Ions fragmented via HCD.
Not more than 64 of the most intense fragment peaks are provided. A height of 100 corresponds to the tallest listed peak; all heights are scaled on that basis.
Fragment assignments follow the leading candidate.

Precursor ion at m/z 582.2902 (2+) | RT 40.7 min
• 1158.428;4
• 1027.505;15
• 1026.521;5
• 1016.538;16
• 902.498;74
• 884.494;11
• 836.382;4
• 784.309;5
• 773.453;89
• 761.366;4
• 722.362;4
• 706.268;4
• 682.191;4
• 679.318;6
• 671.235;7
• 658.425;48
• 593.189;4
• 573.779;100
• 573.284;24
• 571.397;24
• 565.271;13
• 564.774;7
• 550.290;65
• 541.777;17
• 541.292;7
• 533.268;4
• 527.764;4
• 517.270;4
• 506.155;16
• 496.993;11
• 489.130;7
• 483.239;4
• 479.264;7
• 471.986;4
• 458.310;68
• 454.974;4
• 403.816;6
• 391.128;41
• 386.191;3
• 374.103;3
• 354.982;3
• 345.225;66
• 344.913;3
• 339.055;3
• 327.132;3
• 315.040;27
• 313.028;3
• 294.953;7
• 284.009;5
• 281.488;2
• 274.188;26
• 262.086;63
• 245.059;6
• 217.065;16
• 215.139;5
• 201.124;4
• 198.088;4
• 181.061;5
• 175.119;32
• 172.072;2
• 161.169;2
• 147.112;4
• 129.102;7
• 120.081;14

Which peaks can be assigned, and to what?
| m/z | ion |
|---|---|
| 175.119 | y1 +R |
| 274.188 | y2 +V |
| 345.225 | y3 +A |
| 458.310 | y4 +L |
| 571.397 | y5 +I |
| 658.425 | y6 +S |
| 773.453 | y7 +D |
| 902.498 | y8 +E |
| 1016.538 | y9 +N |
| 262.086 | b2 +M[Oxidation]N |
| 391.128 | b3 +E |
| 506.155 | b4 +D |
| 593.189 | b5 +S |
| 706.268 | b6 +I |
| 884.494 | y8-H2O |
| 198.088 | b2-CH4SO |
| 245.059 | b2-NH3 |
| 327.132 | b3-CH4SO |
| 374.103 | b3-NH3 |
| 489.130 | b4-NH3 |
| 550.290 | parent-CH4SO 2+ |
| 573.284 | parent-H2O 2+ |
| 573.779 | parent-NH3 2+ |
| 201.124 | SI internal |

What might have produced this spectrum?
{"M[Oxidation]NEDSILAVR": 0.99}

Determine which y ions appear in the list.
y1, y2, y3, y4, y5, y6, y7, y8 and y9.

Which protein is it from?
Interferon alpha-10 (IFNA10, P01566), residues 135 to 144 (not unique: other genes encoding it, 4).